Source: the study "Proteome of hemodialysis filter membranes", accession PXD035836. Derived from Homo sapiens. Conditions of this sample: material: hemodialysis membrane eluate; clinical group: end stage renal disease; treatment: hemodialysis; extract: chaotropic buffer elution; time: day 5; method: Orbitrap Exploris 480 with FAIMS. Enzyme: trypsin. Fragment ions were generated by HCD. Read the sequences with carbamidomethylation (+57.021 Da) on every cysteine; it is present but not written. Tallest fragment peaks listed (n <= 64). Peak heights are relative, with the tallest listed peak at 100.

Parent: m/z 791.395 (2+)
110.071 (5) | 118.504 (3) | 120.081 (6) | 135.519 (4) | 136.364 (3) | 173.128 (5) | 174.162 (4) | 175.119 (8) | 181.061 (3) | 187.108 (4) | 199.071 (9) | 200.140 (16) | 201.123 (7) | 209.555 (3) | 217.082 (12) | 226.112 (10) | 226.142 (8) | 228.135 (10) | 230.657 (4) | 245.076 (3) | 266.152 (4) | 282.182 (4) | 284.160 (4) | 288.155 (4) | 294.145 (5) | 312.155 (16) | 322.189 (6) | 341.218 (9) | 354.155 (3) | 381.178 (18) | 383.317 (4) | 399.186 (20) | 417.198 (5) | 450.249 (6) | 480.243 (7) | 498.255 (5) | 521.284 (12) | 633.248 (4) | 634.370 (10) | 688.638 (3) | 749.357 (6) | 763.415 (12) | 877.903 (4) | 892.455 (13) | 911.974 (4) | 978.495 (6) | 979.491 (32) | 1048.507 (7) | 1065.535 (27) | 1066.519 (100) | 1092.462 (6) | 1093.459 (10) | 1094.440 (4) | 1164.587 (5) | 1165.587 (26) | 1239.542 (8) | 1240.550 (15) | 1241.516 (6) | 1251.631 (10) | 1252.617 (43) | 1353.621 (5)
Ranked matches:
  ESISVSSEQ(deam)LAQFR 0.99
Mods: deamidation on Q9
Elemental formula: C67H108N18O26
Backbone bonds with an ion: 12 of 13
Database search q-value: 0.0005
Residues the ladder does not order: E1-S2
Interpreted peaks: {"Imm-F": 120.081, "int SI-CO": 173.128, "y1+": 175.119, "int SV": 187.108, "b2-H2O+": 199.071, "int SI": 201.123, "b2+": 217.082, "int SIS": 288.155, "b3-H2O+": 312.155, "y2+": 322.189, "b4-H2O+": 399.186, "b4+": 417.198, "y3+": 450.249, "b5-H2O+": 498.255, "y4+": 521.284, "y5+": 634.370, "y6+": 763.415, "y7+": 892.455, "y8+": 979.491, "y9-H2O+": 1048.507, "y9+": 1066.519, "y10+": 1165.587, "y11+": 1252.617}